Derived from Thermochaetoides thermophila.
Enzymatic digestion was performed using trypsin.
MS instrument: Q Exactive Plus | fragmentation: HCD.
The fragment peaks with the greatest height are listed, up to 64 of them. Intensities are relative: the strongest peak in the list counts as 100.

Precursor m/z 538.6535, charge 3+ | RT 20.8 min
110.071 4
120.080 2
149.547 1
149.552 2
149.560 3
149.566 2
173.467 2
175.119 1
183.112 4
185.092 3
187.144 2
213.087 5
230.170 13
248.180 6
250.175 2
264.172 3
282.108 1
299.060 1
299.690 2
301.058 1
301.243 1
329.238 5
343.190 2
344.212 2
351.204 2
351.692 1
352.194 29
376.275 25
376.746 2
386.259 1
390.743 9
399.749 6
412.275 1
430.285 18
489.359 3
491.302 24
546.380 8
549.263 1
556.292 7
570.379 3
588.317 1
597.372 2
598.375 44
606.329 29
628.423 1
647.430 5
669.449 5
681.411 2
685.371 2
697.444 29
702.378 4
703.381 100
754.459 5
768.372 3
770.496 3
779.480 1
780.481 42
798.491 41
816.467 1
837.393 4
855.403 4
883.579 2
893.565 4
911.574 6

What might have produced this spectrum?
(tmt)-VTPAVTIPDDK(tmt) (0.99)

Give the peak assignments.
| m/z | ion |
|---|---|
| 185.092 | internal PD-CO |
| 213.087 | internal PD |
| 230.170 | intact tag |
| 301.243 | a1 |
| 329.238 | b1 |
| 343.190 | y4-H2O 2+ |
| 352.194 | y4 2+ |
| 376.275 | y1 |
| 412.275 | b2-H2O |
| 430.285 | b2 |
| 491.302 | y2 |
| 570.379 | a4 |
| 588.317 | y3-H2O |
| 598.375 | b4 |
| 606.329 | y3 |
| 669.449 | a5 |
| 685.371 | y4-H2O |
| 697.444 | b5 |
| 703.381 | y4 |
| 770.496 | a6 |
| 780.481 | b6-H2O |
| 798.491 | b6 |
| 816.467 | y5 |
| 883.579 | a7 |
| 893.565 | b7-H2O |
| 911.574 | b7 |

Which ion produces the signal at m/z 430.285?
Ion: b2. m/z: 430.285. Corresponds to the first 2 residues (VT), charge 1+.